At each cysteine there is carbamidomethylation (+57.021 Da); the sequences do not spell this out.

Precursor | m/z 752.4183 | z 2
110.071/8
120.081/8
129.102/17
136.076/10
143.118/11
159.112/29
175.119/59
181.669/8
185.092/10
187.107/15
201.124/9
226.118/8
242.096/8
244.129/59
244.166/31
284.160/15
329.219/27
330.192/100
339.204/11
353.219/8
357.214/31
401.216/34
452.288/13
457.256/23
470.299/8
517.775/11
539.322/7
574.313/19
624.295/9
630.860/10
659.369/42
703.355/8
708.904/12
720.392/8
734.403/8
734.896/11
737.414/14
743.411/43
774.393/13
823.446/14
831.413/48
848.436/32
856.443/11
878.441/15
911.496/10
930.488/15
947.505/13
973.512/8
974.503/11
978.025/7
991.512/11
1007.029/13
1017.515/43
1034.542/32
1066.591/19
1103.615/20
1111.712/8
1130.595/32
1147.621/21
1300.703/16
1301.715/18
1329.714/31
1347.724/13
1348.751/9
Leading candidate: SVGLLSVGAYRPER
P(correct): 99%
Close rivals: none close
PTMs: none
Elemental formula: C66H110N20O20
Precursor error: +1.0 ppm
Backbone bonds with an ion: 10 of 13
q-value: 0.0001
Neutral mass: 1502.822 Da
Assignments: 136.076: Imm-Y; 159.112: a2; 175.119: y1; 187.107: b2; 201.124: internal-LS; 226.118: b3-H2O; 244.129: b3; 329.219: a4; 339.204: b4-H2O; 357.214: b4; 401.216: y3; 452.288: b5-H2O; 470.299: b5; 517.775: y9^2; 539.322: b6-H2O; 574.313: y10^2; 630.860: y11^2; 659.369: y12^2; 703.355: y5-NH3; 708.904: y13^2; 720.392: y5; 743.411: prec-H2O^2; 774.393: y6-NH3; 831.413: y7-NH3; 848.436: y7; 930.488: y8-NH3; 947.505: b10; 1017.515: y9-NH3; 1034.542: y9; 1103.615: b11; 1130.595: y10-NH3; 1147.621: y10; 1300.703: y12-NH3; 1301.715: a13; 1329.714: b13

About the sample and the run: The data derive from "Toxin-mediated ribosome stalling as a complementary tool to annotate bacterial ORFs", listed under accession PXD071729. This sample is of Mycobacterium tuberculosis H37Rv origin. Proteins were digested with trypsin. The mass spectrometer used for acquisition was Orbitrap Eclipse.